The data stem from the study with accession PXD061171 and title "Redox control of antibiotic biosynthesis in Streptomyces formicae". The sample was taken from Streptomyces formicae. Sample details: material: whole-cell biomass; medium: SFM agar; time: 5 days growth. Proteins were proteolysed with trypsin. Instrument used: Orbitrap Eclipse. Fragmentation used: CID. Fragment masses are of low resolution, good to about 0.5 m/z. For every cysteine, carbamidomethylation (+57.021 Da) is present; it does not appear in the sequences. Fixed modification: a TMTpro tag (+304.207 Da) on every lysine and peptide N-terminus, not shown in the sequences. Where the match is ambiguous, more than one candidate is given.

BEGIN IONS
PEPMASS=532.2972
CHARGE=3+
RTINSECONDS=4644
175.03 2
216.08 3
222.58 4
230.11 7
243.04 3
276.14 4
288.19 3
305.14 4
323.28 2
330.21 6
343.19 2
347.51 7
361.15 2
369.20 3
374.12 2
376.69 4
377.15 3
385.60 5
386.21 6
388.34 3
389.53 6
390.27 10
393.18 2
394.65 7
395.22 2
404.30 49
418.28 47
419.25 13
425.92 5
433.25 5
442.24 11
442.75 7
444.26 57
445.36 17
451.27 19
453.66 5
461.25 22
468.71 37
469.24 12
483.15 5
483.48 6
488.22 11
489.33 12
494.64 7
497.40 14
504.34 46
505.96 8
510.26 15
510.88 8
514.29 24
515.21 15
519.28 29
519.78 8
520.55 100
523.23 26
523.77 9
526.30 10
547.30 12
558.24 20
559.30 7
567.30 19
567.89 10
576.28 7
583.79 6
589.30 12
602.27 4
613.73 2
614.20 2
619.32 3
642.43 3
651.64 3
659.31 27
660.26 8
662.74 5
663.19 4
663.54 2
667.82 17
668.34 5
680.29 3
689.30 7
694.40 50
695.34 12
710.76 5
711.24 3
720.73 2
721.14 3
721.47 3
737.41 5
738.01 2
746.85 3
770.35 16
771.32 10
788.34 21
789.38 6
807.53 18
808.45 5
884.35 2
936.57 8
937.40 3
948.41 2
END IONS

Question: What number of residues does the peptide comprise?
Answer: 11 amino acid residues.

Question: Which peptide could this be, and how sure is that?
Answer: IEFLETNPATR [99%]

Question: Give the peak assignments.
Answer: 175.03 (y1) | 276.14 (y2) | 390.27 (a1) | 394.65 (y7^2+) | 404.30 (b4^2+) | 418.28 (b1) | 419.25 (b1 13C) | 442.24 (y8-18^2+) | 444.26 (y4) | 445.36 (y4 13C) | 451.27 (y8^2+) | 468.71 (b5^2+) | 510.26 (b6-18^2+) | 519.28 (b6^2+ or a2) | 526.30 (p-18^3+) | 547.30 (b2) | 558.24 (y5) | 559.30 (y5 13C) | 567.30 (b7-18^2+) | 589.30 (y10^2+) | 659.31 (y6) | 660.26 (y6 13C) | 694.40 (b3) | 695.34 (b3 13C) | 770.35 (y7-18) | 771.32 (y7-18 13C) | 788.34 (y7) | 807.53 (b4) | 808.45 (b4 13C) | 936.57 (b5) | 937.40 (b5 13C)

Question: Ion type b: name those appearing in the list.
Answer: b1, b2, b3, b4 and b5.

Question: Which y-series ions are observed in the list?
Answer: y1, y2, y4, y5, y6, y7, y8 and y10.

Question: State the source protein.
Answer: ABC transporter (Iron.B12.siderophore.hemin), periplasmic substrate-binding component (KY5_2195c, A0A291Q6U4), residues 295 to 305.